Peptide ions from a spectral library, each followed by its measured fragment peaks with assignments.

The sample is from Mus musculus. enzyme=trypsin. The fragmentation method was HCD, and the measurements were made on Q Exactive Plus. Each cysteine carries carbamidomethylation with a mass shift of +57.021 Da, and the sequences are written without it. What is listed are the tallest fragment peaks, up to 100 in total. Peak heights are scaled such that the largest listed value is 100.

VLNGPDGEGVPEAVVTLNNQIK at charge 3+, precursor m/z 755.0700
159.091:7;
169.097:5;
171.113:7;
171.149:7;
173.128:9;
175.119:11;
183.148:6;
185.164:11 = a2+;
187.143:14;
199.107:26;
201.123:11;
203.121:5;
213.159:7 = b2+;
215.138:10;
216.097:9;
226.118:8;
227.102:78;
228.133:6;
233.127:6;
243.108:6;
244.165:6;
251.102:32;
258.143:9;
260.196:6 = y2+;
261.123:9;
275.170:6;
279.096:7;
298.139:74 = int. PEA;
311.134:9;
329.144:6;
357.150:10 = int. NNQ;
369.214:11;
388.254:6 = y3+;
397.207:20 = int. VPEA;
401.287:5;
410.203:14;
426.197:5;
428.210:9;
470.235:10 = int. LNNQ;
496.273:7 = int. PEAVV;
502.299:15 = y4+;
537.229:5;
541.298:5;
555.243:6 = int. PDGEGV;
571.283:8;
594.249:6;
599.314:10 = y5-NH3+;
614.354:10;
616.340:42 = y5+;
673.361:10;
674.383:15;
676.327:6;
691.268:6;
709.265:9;
726.296:7;
729.426:44 = y6+;
748.746:14;
765.340:6 = b8-NH3+;
773.451:14;
782.362:7 = b8+;
787.411:6;
804.356:8;
808.357:6;
813.450:9 = y7-NH3+;
821.368:7 = b9-H2O+;
822.358:14 = b9-NH3+;
830.472:100 = y7+;
835.508:6;
839.382:15 = b9+;
840.403:6;
853.415:6;
854.410:7;
872.424:35;
893.435:7;
903.415:9;
910.464:11 = a10+;
912.518:7 = y8-NH3+;
920.474:22;
921.423:32 = b10-NH3+;
923.436:6;
929.540:75 = y8+;
938.454:61 = b10+;
971.493:8;
1017.502:6 = b11-H2O+;
1018.005:10;
1028.610:19 = y9+;
1048.584:13;
1084.568:11;
1099.646:17 = y10+;
1101.669:15;
1102.667:33;
1119.615:14;
1164.549:10 = b12+;
1218.565:6 = b13-NH3+;
1228.698:8 = y11+;
1235.594:17 = b13+;
1248.650:9;
1249.652:10;
1325.741:13 = y12+;
1335.646:5
Match probability: 99%

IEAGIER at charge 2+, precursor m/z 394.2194
55.055:1;
56.050:2;
60.590:3;
67.073:2;
69.070:5;
70.066:6;
72.081:13;
74.928:1;
84.045:4 = immonium E-H2O;
84.081:4;
86.097:100 = immonium L/I;
88.040:2;
102.055:8 = immonium E;
110.071:2;
112.087:1 = immonium R-NH3;
120.081:1;
126.055:2;
129.102:5;
130.086:3;
136.076:2;
143.118:1;
147.112:7;
158.092:2 = y1-NH3+;
159.113:1;
171.076:2;
175.119:12 = y1+;
183.149:4;
185.164:2;
187.107:2;
197.128:2;
211.144:2;
215.139:34 = a2+;
242.149:2 = int. AGI;
243.133:16 = b2+;
260.196:3;
269.124:2;
287.134:3 = y2-NH3+;
304.161:3 = y2+;
314.098:2;
325.187:2;
357.249:12;
371.194:1 = b4+;
385.172:1;
417.244:2 = y3+;
456.317:1;
474.266:11 = y4+;
528.275:2 = y5-NH3+;
545.303:59 = y5+;
656.335:4 = y6-H2O+;
674.345:24 = y6+
Match probability: 99%

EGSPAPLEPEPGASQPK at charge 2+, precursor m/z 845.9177
119.347:3;
126.055:5;
129.102:16 = y1-H2O+;
136.745:3;
138.055:13;
147.113:4 = y1+;
155.081:7;
167.081:3;
167.118:3;
168.065:6;
169.097:5;
175.119:13;
183.149:8;
185.092:3;
197.129:6;
204.086:8;
211.144:8;
226.155:4 = y2-H2O+;
227.104:4;
238.120:4;
244.165:13 = y2+;
254.149:6;
270.109:6;
270.144:5;
274.103:4 = b3+;
299.064:4;
300.119:4;
340.185:24 = int. PLE;
341.182:7;
351.202:14;
353.145:12 = b4-H2O+;
369.178:6;
396.186:5;
407.190:7;
413.162:3;
424.183:14 = b5-H2O+;
441.207:6 = int. PGASQ;
442.195:7 = b5+;
453.151:3;
495.203:4;
500.279:13;
563.278:5;
592.261:59;
602.709:5;
612.258:5;
625.328:25 = y12++;
644.360:5;
667.304:6;
684.370:37 = y7+;
689.314:100;
746.310:4;
763.352:6 = b8-H2O+;
781.365:23 = b8+;
822.370:5;
828.385:6;
884.493:6;
910.461:75 = y9+;
1006.487:6;
1021.500:5 = y10-H2O+;
1039.493:5 = y10+;
1040.489:5 = y10+ M+1;
1132.524:4;
1152.571:4 = y11+;
1206.502:5;
1223.518:37;
1249.646:53 = y12+;
1446.512:5
Match probability: 99%

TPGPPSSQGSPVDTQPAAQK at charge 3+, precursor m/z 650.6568
141.102:3;
147.113:5 = y1+;
155.081:3;
169.097:6;
169.133:26;
171.112:4 = a2+;
175.119:10;
197.128:9;
199.107:4 = b2+;
199.180:55;
216.098:3;
217.081:4;
227.175:13;
230.113:6;
238.118:2 = b3-H2O+;
240.134:7 = int. PAA;
252.132:4 = int. PGP;
256.129:4 = b3+;
257.160:6 = y2-H2O+;
258.108:3;
258.143:5 = y2-NH3+;
269.124:4;
275.171:5 = y2+;
284.196:5;
303.179:6;
312.155:21 = int. PVD;
327.128:3;
340.126:8;
346.208:10 = y3+;
351.164:3;
367.677:5;
368.191:12 = int. QPAA;
376.682:3;
391.196:3;
395.192:4;
405.192:4;
416.177:3;
417.216:14;
426.195:3;
439.703:8;
448.709:4;
449.232:6;
474.232:6;
496.284:4;
497.229:6;
512.761:4;
514.298:81 = y5+;
518.773:5 = y10-H2O++;
519.261:4 = b6-H2O+;
519.753:4;
523.251:4 = int. PGPPSS;
527.779:14 = y10++;
528.273:14;
528.766:5;
530.304:14;
537.268:6 = b6+;
541.262:6 = int. PVDTQ;
571.322:12;
584.267:3;
584.804:4;
593.810:4;
595.276:3;
606.285:6 = b7-H2O+;
623.303:4;
624.320:5;
625.330:11 = y6-NH3+;
640.819:8;
641.324:15;
642.346:8;
658.363:19;
680.305:4;
734.345:4 = b8-H2O+;
743.402:16 = y7+;
752.358:7 = b8+;
769.393:14;
787.406:27;
791.371:7 = b9-H2O+;
809.380:16 = b9+;
840.424:7 = y8-H2O+;
841.414:6;
842.396:3;
856.425:5;
858.429:44 = y8+;
860.394:13;
861.379:6;
868.415:3 = a10+;
871.465:10;
878.398:32 = b10-H2O+;
880.386:6;
896.410:27 = b10+;
915.462:21;
957.497:11 = y9+;
1016.506:9;
1036.538:3 = y10-H2O+;
1054.551:22 = y10+;
1055.536:16;
1056.521:12;
1073.532:100;
1092.525:4 = b12+;
1186.614:6
Match probability: 98%

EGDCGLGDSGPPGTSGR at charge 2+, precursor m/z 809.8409
129.102:11;
161.837:5;
175.119:29 = y1+;
187.107:5;
201.125:6;
218.151:7;
219.621:7;
232.141:6 = y2+;
237.135:6;
263.105:31;
297.120:7;
300.489:5;
301.115:7;
308.072:11;
319.172:7 = y3+;
331.143:28 = int. CGL;
336.203:10;
387.167:9;
410.130:24;
421.157:10;
501.137:10 = b5-H2O+;
501.278:25;
538.292:7;
550.302:9;
574.292:12 = y6+;
671.347:42 = y7+;
728.366:38 = y8+;
764.913:6;
776.901:9;
777.423:8;
781.411:45;
782.425:17;
783.410:11;
793.835:25;
815.400:54 = y9+;
839.458:11;
840.449:8;
903.415:33;
930.434:23 = y10+;
969.426:7 = y11-H2O+;
987.446:100 = y11+;
1004.280:9;
1004.452:52;
1101.534:7;
1117.558:19;
1157.555:25 = y13+;
1204.566:9;
1291.596:8;
1548.715:9
Match probability: 99%